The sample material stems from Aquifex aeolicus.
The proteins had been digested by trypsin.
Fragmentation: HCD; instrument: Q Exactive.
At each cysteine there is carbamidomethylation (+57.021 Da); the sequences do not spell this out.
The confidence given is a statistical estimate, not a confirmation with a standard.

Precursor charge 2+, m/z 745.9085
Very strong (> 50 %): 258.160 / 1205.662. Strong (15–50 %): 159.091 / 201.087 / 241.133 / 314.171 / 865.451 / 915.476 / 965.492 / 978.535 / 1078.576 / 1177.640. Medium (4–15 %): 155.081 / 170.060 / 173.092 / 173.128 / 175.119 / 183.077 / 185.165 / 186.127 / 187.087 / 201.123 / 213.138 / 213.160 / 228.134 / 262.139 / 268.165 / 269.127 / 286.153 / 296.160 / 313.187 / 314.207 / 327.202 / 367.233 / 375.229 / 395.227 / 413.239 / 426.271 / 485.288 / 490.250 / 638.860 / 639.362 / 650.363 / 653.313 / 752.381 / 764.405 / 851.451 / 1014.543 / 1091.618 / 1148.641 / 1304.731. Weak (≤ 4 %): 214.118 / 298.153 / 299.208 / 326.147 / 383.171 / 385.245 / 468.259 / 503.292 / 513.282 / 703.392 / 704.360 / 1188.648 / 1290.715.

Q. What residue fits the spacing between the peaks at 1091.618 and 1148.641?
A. Difference 57.023, in line with glycine (G) (residue mass 57.021).

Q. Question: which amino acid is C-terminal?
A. Arginine, R.

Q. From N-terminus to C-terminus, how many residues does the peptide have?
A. Length: 13 residues.

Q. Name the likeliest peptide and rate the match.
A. WVGGLLTNFQTVR - 0.99

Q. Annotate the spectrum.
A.
1205.662,y11
258.160,a2
865.451,y7
978.535,y8
159.091,immonium W
1304.731,y12
1148.641,y10
764.405,y6
286.153,b2
201.123,TV internal
327.202,VGGL internal
1091.618,y9
228.134,GGL internal
650.363,y5
175.119,y1
485.288,y4-H2O
173.128,TV-CO internal
503.292,y4
214.118,VGG internal
513.282,b5
385.245,GLLT internal
Probable co-eluting peptide: EAIVINVVYDIDK, 2+, precursor 745.91. Ions: b2 201.087, y2 262.139, b3 314.171, b4 413.239, y4 490.250, y5 653.313, y6 752.381, y7 851.451, y8 965.492, y9 1078.576, y10 1177.640